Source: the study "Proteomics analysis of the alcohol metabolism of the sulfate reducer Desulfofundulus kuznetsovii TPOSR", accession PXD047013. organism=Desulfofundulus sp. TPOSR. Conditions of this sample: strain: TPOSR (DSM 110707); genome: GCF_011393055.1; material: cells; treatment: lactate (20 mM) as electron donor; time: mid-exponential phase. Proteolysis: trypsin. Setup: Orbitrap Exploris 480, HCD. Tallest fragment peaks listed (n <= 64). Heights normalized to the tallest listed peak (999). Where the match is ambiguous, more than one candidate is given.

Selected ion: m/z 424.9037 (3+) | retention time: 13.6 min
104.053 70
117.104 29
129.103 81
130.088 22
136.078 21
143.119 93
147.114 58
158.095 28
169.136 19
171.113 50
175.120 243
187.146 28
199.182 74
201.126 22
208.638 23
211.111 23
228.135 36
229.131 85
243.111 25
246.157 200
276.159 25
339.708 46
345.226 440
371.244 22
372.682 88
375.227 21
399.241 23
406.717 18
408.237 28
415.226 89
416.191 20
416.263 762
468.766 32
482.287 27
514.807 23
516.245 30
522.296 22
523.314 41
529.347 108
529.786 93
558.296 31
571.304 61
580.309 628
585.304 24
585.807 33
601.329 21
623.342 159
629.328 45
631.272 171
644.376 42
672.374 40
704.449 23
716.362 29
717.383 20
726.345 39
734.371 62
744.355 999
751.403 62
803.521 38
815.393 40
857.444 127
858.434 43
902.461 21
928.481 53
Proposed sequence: ITREEDIAVAR, 0.99
Modifications: none; Monoisotopic mass: 1271.6834 Da; Precursor error: +4.6 ppm; Intensity explained: 73%; Backbone bonds with an ion: 9 of 10; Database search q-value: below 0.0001; Protein: Serine/threonine-protein kinase RsbT (SAMN02745219_01311, A0A1M6EWN8); Measured neutral mass: 1271.689 Da
Peak labels:
744.355	b6
416.263	y4
580.309	y10 2+
345.226	y3
175.120	y1
246.157	y2
857.444	b7
529.347	y5
529.786	y9 2+
143.119	int AV-CO
372.682	b6 2+
229.131	y2-NH3
571.304	y10-H2O 2+
928.481	b8
171.113	int AV
629.328	b5
644.376	y6
726.345	b6-H2O
516.245	int TREE
716.362	a6
158.095	y1-NH3
187.146	a2
208.638	y4 2+
399.241	y4-NH3
371.244	b3
902.461	y8
601.329	a5
Probable second peptide in the scan: VQTFVEK [z=2] - y1 147.114, b2 228.135, y2 276.159, y3 375.227, y4 522.296, y5 623.342, y6 751.403